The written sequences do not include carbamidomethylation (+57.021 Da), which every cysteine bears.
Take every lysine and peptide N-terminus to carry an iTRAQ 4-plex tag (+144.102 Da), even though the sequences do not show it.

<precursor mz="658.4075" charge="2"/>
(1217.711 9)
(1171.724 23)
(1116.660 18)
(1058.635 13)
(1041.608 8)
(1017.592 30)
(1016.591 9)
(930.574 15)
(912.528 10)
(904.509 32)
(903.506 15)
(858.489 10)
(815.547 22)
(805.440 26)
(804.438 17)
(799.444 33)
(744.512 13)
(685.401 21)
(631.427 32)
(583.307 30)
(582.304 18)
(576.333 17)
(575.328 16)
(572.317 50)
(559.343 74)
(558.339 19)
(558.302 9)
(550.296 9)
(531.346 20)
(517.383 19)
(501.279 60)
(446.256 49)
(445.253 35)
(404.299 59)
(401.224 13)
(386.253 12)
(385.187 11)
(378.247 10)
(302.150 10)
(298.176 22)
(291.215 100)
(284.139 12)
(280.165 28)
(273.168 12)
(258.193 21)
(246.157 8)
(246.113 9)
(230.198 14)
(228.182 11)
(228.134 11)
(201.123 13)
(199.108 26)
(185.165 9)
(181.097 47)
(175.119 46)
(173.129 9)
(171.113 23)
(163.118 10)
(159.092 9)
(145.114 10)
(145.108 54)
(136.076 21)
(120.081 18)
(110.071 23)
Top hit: LQDAINILK
Match probability: 0.90
Elemental formula: C54[13C]6H106N14[15N]2O16; Share of listed intensity explained: 38%; Source protein: Leucine-rich PPR motif-containing protein, mitochondrial (Lrpprc, Q6PB66); Order taken from the database: none
Fragment ions: intact tag = 145.108; a1 = 230.198; b1 = 258.193; y1 = 291.215; b2 = 386.253; y2 = 404.299; b3 = 501.279; y3 = 517.383; b4 = 572.317; y4 = 631.427; b5 = 685.401; y5 = 744.512; b6 = 799.444; y6 = 815.547; b7 = 912.528; y7 = 930.574; y8-NH3 = 1041.608; y8 = 1058.635

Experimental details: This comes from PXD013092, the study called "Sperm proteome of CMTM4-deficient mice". Sample from Mus musculus. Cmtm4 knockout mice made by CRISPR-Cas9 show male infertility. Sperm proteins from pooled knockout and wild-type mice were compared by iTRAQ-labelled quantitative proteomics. Sample conditions: material: sperm; itraq mix: Cmtm4 knockout and wild type. Digestion of the proteins employed trypsin. Instrument used: Q Exactive.